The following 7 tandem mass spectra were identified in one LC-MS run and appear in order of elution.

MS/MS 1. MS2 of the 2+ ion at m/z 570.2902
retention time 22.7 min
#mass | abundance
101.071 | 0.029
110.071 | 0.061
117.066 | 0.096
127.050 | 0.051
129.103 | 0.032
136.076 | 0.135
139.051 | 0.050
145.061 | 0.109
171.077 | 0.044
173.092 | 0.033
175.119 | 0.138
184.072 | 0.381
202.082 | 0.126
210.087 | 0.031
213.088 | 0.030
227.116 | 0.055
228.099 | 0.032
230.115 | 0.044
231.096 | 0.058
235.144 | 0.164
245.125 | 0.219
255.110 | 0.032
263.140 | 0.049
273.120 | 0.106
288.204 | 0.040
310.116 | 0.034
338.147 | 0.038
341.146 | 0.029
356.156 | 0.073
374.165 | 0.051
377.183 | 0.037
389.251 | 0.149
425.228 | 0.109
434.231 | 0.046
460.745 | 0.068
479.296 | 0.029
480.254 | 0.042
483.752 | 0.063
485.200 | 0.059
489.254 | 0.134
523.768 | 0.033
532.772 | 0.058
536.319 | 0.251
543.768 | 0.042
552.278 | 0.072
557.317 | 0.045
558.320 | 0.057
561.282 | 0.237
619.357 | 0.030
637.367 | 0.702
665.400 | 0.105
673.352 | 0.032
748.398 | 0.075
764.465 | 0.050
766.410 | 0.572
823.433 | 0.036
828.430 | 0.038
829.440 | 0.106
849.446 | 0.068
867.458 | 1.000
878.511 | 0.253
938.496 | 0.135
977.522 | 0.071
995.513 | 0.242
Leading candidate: GSGATETFTIR
Reliability: confident, 99%
Precursor error: +3.5 ppm
Matched intensity: 74%
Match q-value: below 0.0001
From protein: Large ribosomal subunit protein bL19 (rplS, F0RFA7)
Organism: Cellulophaga lytica
Stretches of unproven order: G1-S2
Peak labels:
175.119  y1 +R
288.204  y2 +I
389.251  y3 +T
536.319  y4 +F
637.367  y5 +T
766.410  y6 +E
867.458  y7 +T
434.231  y7++
938.496  y8 +A
995.513  y9 +G
145.061  b2 +GS
202.082  b3 +G
273.120  b4 +A
374.165  b5 +T
619.357  y5-H2O
748.398  y6-H2O
849.446  y7-H2O
425.228  y7-H2O++
460.745  y8-H2O++
489.254  y9-H2O++
532.772  y10-H2O++
127.050  b2-H2O
184.072  b3-H2O
255.110  b4-H2O
356.156  b5-H2O
485.200  b6-H2O
117.066  a2
245.125  a4
561.282  precursor-H2O++
173.092  internal AT
213.088  internal TE-H2O
230.115  internal GAT
231.096  internal TE
Probable co-eluting peptide: YVNVSVFGKK, 2+, precursor 570.83. Ions: b2 263.140, b3 377.183, y4 479.296, y6 665.400, y7 764.465, y8 878.511

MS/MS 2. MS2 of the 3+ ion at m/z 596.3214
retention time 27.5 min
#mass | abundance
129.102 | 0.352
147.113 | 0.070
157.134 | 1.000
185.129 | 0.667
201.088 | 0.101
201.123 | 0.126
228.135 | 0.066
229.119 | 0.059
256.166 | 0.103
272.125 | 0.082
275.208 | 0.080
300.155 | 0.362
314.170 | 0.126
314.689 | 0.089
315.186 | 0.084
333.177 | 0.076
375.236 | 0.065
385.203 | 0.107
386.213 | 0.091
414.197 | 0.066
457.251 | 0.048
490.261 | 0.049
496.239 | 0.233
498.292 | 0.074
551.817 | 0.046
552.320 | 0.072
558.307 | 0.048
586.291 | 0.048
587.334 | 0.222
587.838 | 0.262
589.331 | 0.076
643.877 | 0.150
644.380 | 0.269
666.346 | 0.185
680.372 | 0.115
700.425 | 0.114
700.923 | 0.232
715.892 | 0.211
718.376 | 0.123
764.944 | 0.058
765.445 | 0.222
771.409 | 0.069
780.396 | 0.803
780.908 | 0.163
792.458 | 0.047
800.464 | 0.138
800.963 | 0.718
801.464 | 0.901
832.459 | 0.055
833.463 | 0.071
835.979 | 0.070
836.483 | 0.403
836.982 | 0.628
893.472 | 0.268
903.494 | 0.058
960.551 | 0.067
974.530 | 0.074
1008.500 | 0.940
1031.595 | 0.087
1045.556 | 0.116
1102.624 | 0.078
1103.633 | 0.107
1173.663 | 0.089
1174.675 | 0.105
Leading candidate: GGIEAWKAAGKEVDSLR
Reliability: fairly confident, 90%
Precursor error: +2.8 ppm
Matched intensity: 14%
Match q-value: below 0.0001
From protein: Beta-lactamase domain protein (Celly_2208, F0RFQ4)
Organism: Cellulophaga lytica
Stretches of unproven order: G10-K11, S15-R17
Peak labels:
375.236  y3 +SLR
490.261  y4 +D
589.331  y5 +V
718.376  y6 +E
903.494  y8 +GK
974.530  y9 +A
1045.556  y10 +A
1173.663  y11 +K
587.334  y11++
680.372  y12++ +W
715.892  y13++ +A
558.307  y15+++ +IE
228.135  b3 +GGI
771.409  y14-H2O++
587.838  y11++ iso1
1174.675  y11 iso1
Probable co-eluting peptide: ALDINAVYGEK, 2+, precursor 596.81. Ions: y1 147.113, b2 185.129, b3 300.155, y3 333.177, y4 496.239, y6 666.346, y8 893.472, y9 1008.500

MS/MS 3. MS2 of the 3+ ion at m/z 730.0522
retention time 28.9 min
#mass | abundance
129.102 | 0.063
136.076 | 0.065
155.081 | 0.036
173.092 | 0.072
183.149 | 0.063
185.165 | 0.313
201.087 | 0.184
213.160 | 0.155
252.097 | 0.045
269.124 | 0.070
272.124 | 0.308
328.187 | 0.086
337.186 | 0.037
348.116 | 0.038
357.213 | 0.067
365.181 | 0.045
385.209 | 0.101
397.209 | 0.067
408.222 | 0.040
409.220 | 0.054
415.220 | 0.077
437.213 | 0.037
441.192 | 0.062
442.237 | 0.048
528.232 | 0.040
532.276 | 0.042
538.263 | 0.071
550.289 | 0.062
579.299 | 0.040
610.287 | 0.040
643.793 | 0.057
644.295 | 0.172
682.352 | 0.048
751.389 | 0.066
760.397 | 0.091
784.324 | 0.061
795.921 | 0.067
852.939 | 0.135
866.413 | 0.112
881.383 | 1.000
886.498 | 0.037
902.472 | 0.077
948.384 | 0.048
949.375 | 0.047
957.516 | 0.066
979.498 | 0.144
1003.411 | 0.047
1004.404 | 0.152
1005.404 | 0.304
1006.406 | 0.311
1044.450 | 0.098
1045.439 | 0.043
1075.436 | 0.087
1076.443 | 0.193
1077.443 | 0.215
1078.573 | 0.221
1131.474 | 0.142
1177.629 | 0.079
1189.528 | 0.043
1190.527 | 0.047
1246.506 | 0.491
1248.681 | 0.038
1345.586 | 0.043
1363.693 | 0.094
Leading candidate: AEALVNAGVDAVVIDTAHGHTK
Reliability: confident, 99%
Precursor error: +2.9 ppm
Matched intensity: 29%
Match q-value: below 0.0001
From protein: Inosine-5'-monophosphate dehydrogenase (guaB, F0RFY9)
Organism: Cellulophaga lytica
Stretches of unproven order: A1-E2, G8-V9, T16-A17, H20-K22
Peak labels:
442.237  y4
579.299  y5 +H
751.389  y7 +TA
866.413  y8 +D
979.498  y9 +I
1078.573  y10 +V
1177.629  y11 +V
1248.681  y12 +A
1363.693  y13 +D
682.352  y13++
760.397  y15++ +GV
795.921  y16++ +A
852.939  y17++ +N
201.087  b2 +AE
272.124  b3 +A
385.209  b4 +L
902.472  b19++
129.102  y1-H2O
173.092  a2
357.213  a4
328.187  internal VID

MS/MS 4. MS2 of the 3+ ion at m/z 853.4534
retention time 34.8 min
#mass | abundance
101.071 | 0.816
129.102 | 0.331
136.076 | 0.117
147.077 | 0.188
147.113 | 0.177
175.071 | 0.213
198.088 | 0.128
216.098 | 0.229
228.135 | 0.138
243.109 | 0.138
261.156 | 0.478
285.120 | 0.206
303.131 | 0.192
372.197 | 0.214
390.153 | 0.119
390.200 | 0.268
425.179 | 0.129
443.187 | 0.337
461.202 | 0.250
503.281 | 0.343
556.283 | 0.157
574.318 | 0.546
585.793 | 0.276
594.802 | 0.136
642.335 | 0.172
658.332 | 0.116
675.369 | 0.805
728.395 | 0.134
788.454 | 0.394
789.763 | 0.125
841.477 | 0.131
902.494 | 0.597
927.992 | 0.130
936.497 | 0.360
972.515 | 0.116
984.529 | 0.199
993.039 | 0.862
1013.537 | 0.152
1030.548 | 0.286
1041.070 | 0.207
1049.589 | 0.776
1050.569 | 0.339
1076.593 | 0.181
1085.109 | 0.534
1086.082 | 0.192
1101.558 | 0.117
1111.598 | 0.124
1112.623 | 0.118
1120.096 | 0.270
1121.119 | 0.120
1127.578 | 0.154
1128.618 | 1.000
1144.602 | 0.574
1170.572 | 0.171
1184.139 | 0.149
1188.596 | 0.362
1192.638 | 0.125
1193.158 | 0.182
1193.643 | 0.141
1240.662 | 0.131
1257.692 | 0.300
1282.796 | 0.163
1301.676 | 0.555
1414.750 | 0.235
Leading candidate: SSQSAILERESILNQNLTALENK
Reliability: confident, 99%
Precursor error: +1.4 ppm
Matched intensity: 87%
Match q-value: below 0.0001
From protein: RmuC-domain protein (Celly_0157, F0RGG7)
Organism: Cellulophaga lytica
Stretches of unproven order: E8-R9
Peak labels:
147.113  y1 +K
261.156  y2 +N
390.200  y3 +E
503.281  y4 +L
574.318  y5 +A
675.369  y6 +T
788.454  y7 +L
902.494  y8 +N
1030.548  y9 +Q
1144.602  y10 +N
1257.692  y11 +L
936.497  y16++
993.039  y17++ +L
1049.589  y18++ +I
1085.109  y19++ +A
1128.618  y20++ +S
1192.638  y21++ +Q
175.071  b2 +SS
303.131  b3 +Q
461.202  b5 +SA
972.515  b9
1101.558  b10 +E
1188.596  b11 +S
594.802  b11++
1301.676  b12 +I
1414.750  b13 +L
129.102  y1-H2O
658.332  y6-NH3
1013.537  y9-NH3
1127.578  y10-NH3
1240.662  y11-NH3
927.992  y16-NH3++
984.529  y17-NH3++
1041.070  y18-NH3++
1076.593  y19-NH3++
1120.096  y20-NH3++
1184.139  y21-NH3++
285.120  b3-H2O
443.187  b5-H2O
556.283  b6-H2O
1170.572  b11-H2O
585.793  b11-H2O++
642.335  b12-H2O++
147.077  a2
198.088  internal SQ-H2O
216.098  internal SQ
228.135  internal LN
243.109  internal NQ
101.071  imm(Q)

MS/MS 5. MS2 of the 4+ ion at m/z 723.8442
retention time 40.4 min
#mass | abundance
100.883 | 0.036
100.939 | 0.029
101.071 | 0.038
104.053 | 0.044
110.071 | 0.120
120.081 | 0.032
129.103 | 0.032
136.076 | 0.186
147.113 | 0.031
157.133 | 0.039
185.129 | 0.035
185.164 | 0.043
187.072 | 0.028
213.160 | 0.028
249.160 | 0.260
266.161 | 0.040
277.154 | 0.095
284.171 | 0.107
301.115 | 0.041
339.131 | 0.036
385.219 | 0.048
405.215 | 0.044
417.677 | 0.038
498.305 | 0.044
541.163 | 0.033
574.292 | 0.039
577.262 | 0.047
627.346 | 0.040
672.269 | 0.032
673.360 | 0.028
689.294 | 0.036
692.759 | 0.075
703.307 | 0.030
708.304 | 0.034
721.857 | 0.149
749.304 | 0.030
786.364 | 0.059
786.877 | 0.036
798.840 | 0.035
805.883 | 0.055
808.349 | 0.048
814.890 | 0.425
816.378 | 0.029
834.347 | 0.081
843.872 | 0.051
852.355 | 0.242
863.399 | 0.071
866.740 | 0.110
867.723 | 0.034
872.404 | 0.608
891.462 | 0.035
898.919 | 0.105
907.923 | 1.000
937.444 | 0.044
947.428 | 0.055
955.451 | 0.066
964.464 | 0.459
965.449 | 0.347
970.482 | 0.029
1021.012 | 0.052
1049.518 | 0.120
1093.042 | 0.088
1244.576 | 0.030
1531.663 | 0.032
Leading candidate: YIQGDMSGLLADGEGFRYYEELTHK
Reliability: confident, 99%
Precursor error: +1.4 ppm
Matched intensity: 84%
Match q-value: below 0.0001
From protein: Succinate dehydrogenase (Or fumarate reductase) cytochrome b subunit, b558 family (Celly_1406, F0RHW9)
Organism: Cellulophaga lytica
Stretches of unproven order: Y1-I2, G4-D5, G13-E14, G15-E20
Peak labels:
147.113  y1 +K
284.171  y2 +H
385.219  y3 +T
498.305  y4 +L
627.346  y5 +E
721.857  y11++
814.890  y13++ +GE
872.404  y14++ +D
907.923  y15++ +A
964.464  y16++ +L
1021.012  y17++ +L
1049.518  y18++ +G
1093.042  y19++ +S
1244.576  y22++ +GDM
277.154  b2 +YI
405.215  b3 +Q
577.262  b5 +GD
708.304  b6 +M
852.355  b8 +SG
965.449  b9 +L
129.103  y1-H2O
266.161  y2-H2O
805.883  y13-H2O++
863.399  y14-H2O++
898.919  y15-H2O++
955.451  y16-H2O++
834.347  b8-H2O
947.428  b9-H2O
249.160  a2
937.444  a9
157.133  internal LA-CO
185.129  internal LA
187.072  internal AD
301.115  internal QGD
101.071  imm(Q)
104.053  imm(M)
110.071  imm(H)
120.081  imm(F)
136.076  imm(Y)

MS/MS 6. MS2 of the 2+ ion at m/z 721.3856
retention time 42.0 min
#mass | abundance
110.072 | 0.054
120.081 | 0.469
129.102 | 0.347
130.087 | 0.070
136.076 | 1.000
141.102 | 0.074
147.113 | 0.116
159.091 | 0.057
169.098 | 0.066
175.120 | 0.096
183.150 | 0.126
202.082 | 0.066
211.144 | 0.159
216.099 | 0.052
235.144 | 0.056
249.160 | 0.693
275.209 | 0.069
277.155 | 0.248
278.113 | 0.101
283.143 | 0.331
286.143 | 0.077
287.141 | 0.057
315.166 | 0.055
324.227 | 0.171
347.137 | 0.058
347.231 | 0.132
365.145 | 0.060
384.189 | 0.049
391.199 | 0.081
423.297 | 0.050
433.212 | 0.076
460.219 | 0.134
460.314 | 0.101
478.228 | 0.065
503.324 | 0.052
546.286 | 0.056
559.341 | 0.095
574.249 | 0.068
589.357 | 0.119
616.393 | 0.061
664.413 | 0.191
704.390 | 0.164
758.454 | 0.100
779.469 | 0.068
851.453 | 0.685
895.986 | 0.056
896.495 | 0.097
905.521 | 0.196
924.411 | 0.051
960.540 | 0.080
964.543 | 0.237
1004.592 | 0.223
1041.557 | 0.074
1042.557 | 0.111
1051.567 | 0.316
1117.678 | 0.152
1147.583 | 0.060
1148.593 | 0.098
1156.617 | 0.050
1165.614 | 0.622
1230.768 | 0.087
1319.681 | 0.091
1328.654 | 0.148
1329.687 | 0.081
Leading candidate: IYNSIFDELSIK
Reliability: confident, 99%
Precursor error: +4.6 ppm
Matched intensity: 61%
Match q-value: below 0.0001
From protein: D-lactate dehydrogenase (Cytochrome) (Celly_2821, F0RBI8)
Organism: Cellulophaga lytica
Stretches of unproven order: I1-Y2, S10-I11
Peak labels:
147.113  y1 +K
347.231  y3 +SI
460.314  y4 +L
589.357  y5 +E
704.390  y6 +D
851.453  y7 +F
964.543  y8 +I
1051.567  y9 +S
1165.614  y10 +N
277.155  b2 +IY
391.199  b3 +N
478.228  b4 +S
129.102  y1-H2O
130.087  y1-NH3
1148.593  y10-NH3
460.219  b4-H2O
249.160  a2
202.082  internal NS
278.113  internal YN
315.166  internal NSI
347.137  internal YNS-H2O
365.145  internal YNS
120.081  imm(F)
136.076  imm(Y)

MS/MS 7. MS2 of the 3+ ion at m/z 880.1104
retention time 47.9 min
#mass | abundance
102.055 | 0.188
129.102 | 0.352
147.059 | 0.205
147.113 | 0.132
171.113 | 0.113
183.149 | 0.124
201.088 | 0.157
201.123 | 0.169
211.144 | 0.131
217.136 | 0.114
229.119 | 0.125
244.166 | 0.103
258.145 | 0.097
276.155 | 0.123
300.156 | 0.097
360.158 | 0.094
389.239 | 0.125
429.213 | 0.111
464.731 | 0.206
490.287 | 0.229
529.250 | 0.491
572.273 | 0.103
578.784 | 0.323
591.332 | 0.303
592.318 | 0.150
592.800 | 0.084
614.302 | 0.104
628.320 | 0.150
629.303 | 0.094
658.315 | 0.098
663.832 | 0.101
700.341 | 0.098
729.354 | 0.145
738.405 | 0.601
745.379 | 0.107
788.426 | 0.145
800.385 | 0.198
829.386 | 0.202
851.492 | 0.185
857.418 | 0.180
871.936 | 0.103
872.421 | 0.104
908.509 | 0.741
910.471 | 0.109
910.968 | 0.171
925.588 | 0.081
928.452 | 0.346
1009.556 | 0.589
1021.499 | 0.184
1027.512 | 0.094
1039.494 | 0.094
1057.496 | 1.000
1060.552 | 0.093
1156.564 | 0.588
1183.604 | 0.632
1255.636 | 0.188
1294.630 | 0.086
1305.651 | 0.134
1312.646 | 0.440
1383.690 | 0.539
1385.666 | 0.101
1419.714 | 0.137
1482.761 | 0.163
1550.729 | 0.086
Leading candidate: DIKWDAAGAEVVAEC[+71.0371]TGIFTTLEK
Reliability: fairly confident, 90%
From protein: Glyceraldehyde-3-phosphate dehydrogenase (Celly_2598, F0R9S0)
Organism: Cellulophaga lytica
Peak labels:
147.113  y1 +K
276.155  y2 +E
389.239  y3 +L
490.287  y4 +T
591.332  y5 +T
738.405  y6 +F
851.492  y7 +I
908.509  y8 +G
1009.556  y9 +T
1183.604  y10 +C[+71.0371]
1312.646  y11 +E
1383.690  y12 +A
1482.761  y13 +V
229.119  b2 +DI
658.315  b5 +KWD
729.354  b6 +A
800.385  b7 +A
857.418  b8 +G
429.213  b8++
928.452  b9 +A
464.731  b9++
1057.496  b10 +E
529.250  b10++
1156.564  b11 +V
578.784  b11++
1255.636  b12 +V
628.320  b12++
663.832  b13++ +A
129.102  y1-H2O
258.145  y2-H2O
1294.630  y11-H2O
910.968  y17-H2O++
1039.494  b10-H2O
201.123  a2
171.113  internal VA
201.088  internal AE
300.156  internal AEV
102.055  imm(E)

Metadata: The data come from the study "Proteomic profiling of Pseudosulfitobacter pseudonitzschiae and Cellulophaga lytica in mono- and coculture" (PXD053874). Organisms in this study: Cellulophaga lytica and Pseudosulfitobacter pseudonitzschiae. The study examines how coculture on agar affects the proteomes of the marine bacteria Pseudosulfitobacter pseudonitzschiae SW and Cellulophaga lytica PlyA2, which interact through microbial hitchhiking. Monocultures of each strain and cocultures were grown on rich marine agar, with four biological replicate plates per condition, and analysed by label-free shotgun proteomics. Recorded for this sample: material: cells from agar colonies; medium: RMAR agar (1.2% agar). Proteins were digested with trypsin. The measurements used Orbitrap Exploris 480 as the mass spectrometer and HCD for fragmentation.